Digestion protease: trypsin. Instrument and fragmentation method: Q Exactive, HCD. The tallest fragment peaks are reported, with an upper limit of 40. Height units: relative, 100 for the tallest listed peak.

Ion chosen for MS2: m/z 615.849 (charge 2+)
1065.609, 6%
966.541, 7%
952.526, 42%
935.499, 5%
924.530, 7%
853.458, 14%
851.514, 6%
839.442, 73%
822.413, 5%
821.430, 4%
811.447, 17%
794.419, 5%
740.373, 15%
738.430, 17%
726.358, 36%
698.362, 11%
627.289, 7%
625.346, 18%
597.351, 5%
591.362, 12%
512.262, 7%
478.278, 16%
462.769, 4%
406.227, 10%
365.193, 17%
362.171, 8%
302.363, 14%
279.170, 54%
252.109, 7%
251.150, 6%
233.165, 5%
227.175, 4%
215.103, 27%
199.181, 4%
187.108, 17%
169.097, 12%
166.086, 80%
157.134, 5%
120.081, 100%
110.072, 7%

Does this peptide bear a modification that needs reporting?
Negative.

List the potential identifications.
VDFINHLILF (confidence 99%)

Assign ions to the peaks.
110.072 = imm H, 120.081 = imm F, 166.086 = y(1)+, 187.108 = a(2)+, 199.181 = LI-CO internal, 215.103 = b(2)+, 227.175 = LI internal, 251.150 = HL internal, 252.109 = NH internal, 279.170 = y(2)+, 362.171 = b(3)+, 365.193 = INH internal, 478.278 = INHL internal, 512.262 = FINH internal, 698.362 = a(6)+, 726.358 = b(6)+, 811.447 = a(7)+, 821.430 = b(7)-H2O+, 822.413 = b(7)-NH3+, 839.442 = b(7)+, 924.530 = a(8)+, 935.499 = b(8)-NH3+, 952.526 = b(8)+, 1065.609 = b(9)+

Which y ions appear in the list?
y1 and y2.